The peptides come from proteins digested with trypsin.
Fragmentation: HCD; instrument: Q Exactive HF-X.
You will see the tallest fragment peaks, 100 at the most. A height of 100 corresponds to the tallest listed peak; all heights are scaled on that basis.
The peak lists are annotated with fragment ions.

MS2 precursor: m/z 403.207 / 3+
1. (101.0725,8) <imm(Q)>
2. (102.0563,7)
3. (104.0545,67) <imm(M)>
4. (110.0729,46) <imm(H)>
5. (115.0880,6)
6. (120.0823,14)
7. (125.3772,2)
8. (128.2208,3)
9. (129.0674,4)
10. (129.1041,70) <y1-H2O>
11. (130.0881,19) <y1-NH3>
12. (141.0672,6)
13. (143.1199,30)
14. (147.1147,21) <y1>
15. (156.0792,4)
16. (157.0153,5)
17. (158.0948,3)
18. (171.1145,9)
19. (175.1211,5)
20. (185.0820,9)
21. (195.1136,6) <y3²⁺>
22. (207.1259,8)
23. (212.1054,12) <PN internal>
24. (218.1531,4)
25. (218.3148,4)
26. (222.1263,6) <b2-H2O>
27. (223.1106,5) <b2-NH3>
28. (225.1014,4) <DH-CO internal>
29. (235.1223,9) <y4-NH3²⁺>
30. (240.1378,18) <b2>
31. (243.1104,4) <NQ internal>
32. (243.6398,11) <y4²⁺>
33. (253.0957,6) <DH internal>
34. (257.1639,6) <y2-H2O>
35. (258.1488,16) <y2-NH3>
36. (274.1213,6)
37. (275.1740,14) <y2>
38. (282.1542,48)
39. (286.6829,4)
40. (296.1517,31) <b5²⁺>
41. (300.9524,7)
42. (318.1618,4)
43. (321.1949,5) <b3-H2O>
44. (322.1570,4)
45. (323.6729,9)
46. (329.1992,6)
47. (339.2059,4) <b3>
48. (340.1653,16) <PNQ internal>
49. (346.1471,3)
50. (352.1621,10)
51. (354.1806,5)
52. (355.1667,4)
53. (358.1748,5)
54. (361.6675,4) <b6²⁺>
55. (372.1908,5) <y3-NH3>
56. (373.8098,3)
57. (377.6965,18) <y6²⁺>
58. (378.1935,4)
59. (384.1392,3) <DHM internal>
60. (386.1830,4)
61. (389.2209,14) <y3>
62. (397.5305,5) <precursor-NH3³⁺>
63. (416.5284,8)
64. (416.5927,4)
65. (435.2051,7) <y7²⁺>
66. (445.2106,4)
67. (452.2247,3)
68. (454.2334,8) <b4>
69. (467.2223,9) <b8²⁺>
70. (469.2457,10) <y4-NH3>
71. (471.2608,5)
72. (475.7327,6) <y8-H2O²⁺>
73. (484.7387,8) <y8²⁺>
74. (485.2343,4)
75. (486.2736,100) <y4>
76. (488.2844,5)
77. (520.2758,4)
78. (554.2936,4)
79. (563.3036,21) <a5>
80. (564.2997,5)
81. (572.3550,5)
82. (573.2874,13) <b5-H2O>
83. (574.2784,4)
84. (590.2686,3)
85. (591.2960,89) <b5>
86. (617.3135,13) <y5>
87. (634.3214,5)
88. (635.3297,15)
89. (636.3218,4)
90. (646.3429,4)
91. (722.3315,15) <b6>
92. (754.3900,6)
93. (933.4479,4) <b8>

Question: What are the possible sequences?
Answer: [Gln->pyro-Glu]-QKVDHMPNQK
Assignment confidence: 0.99
Next best: none close

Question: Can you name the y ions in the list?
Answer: y1, y2, y3, y4, y5, y6, y7 and y8.

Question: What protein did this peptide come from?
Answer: Adenine DNA glycosylase (mutY, A0A9Q3SVD4, Leuconostoc gasicomitatum), residues 304 to 313 (shared; other genes: 1).

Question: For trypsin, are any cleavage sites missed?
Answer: 1 (after K2).

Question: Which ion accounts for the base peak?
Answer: Ion: y4. m/z: 486.2736. Corresponds to the last 4 residues (PNQK), charge 1+.